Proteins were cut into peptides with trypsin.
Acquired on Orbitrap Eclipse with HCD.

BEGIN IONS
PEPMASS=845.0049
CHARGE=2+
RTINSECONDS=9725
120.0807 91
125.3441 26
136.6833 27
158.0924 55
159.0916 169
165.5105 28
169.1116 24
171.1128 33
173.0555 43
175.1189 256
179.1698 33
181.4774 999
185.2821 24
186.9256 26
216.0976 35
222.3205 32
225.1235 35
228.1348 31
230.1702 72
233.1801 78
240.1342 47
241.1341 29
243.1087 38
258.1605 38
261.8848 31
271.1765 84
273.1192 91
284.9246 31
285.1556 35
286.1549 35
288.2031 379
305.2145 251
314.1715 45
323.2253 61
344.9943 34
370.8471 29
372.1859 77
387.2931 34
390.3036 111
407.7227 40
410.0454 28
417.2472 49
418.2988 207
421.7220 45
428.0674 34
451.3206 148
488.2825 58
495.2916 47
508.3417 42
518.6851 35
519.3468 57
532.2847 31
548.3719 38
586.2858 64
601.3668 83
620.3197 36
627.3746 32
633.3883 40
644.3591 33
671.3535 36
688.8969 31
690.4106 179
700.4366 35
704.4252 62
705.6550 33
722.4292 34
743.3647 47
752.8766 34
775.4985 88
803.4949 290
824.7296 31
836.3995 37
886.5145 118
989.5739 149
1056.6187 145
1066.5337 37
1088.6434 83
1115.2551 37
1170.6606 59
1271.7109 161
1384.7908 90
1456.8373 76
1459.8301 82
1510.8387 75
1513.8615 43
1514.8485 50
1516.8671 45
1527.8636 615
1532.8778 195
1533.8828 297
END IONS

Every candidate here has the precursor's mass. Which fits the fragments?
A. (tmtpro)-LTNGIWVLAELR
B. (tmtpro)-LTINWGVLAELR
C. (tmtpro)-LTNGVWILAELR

(tmtpro)-LTNGIWVLAELR, labeled A.

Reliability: 99%
Fragment ions: 158.0924 y(1)-NH3; 159.0916 immonium W; 175.1189 y(1); 271.1765 y(2)-NH3; 273.1192 TNG internal; 285.1556 NGI internal; 288.2031 y(2); 305.2145 tag ion; 314.1715 LAE internal; 390.3036 a(1); 417.2472 y(3); 418.2988 b(1); 488.2825 y(4); 519.3468 b(2); 601.3668 y(5); 633.3883 b(3); 690.4106 b(4); 700.4366 y(6); 775.4985 a(5); 803.4949 b(5); 886.5145 y(7); 989.5739 b(6); 1056.6187 y(9); 1088.6434 b(7); 1170.6606 y(10); 1271.7109 y(11); 1384.7908 b(10)-NH3